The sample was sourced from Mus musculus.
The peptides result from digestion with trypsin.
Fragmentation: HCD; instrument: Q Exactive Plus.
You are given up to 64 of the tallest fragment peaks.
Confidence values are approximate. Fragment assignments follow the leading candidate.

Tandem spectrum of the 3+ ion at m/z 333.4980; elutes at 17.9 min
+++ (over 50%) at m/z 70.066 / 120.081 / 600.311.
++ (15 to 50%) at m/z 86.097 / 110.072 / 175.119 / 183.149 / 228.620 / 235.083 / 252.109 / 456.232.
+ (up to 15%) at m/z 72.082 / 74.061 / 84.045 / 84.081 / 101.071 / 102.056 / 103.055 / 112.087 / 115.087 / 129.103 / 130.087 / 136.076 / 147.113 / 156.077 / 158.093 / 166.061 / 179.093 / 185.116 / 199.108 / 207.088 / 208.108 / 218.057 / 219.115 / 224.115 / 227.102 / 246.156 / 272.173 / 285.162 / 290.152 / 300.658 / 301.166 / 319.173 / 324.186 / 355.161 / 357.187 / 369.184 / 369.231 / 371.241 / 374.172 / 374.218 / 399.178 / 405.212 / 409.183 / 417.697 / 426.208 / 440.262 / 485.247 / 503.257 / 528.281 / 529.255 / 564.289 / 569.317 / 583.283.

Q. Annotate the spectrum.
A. Imm-P at 70.066 | Imm-E-H2O at 84.045 | Imm-Q at 101.071 | Imm-E at 102.056 | Imm-H at 110.072 | Imm-R-NH3 at 112.087 | Imm-F at 120.081 | y1-NH3 at 158.093 | y1 at 175.119 | internal PE-CO at 199.108 | internal NH-CO at 224.115 | internal PE at 227.102 | y2 at 246.156 | internal NH at 252.109 | y5++ at 300.658 | internal PEQ at 355.161 | y3-NH3 at 357.187 | y3 at 374.218 | b3 at 399.178 | y7-NH3++ at 417.697 | y7++ at 426.208 | y4-H2O at 485.247 | y4 at 503.257 | y5-NH3 at 583.283 | y5 at 600.311

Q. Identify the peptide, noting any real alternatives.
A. FNHPEQAR
Reliability: almost certain

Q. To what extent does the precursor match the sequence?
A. m/z calculated: 333.4983. Resulting error: -0.8 ppm.

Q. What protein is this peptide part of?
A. Kinesin-like protein KIF1C (Kif1c, O35071), residues 597 to 604; it is shared, with other genes numbering 2.